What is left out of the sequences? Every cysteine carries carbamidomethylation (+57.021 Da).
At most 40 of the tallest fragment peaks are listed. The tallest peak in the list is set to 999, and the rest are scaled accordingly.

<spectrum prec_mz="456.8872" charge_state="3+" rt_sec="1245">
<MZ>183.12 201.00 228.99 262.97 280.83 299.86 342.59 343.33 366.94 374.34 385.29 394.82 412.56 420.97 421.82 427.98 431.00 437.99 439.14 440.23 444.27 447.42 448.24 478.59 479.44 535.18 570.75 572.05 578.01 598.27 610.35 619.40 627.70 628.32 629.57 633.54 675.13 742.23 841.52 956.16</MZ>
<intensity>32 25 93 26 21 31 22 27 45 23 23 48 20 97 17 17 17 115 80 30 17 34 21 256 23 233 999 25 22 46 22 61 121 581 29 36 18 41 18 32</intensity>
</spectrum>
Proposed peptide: IDALDVDEAHDR
Certainty: 99%
Next best: none found
PTMs: none | Theoretical neutral mass: 1367.6317 Da | Precursor error: +5.9 ppm | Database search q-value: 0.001 | From protein: ATP-dependent zinc metalloprotease FtsH (ftsH, A0A2T5IPB1) | Protein positions: 419-430 | Taxon: Trichococcus patagoniensis | Residues whose order the peaks leave open: V6-R12
Identified fragments: {"a2": 201.00, "b2": 228.99, "b3": 299.86, "y7^2": 420.97, "y8^2": 478.59, "y9^2": 535.18, "y10^2": 570.75, "y11^2": 628.32, "y8": 956.16}

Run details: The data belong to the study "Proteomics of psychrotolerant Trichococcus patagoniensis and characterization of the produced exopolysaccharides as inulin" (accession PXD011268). Taxonomy: Trichococcus patagoniensis. Peptides were produced with trypsin as the protease. Instrument and fragmentation method: LTQ Orbitrap, CID. Fragment tolerance: 0.5 m/z.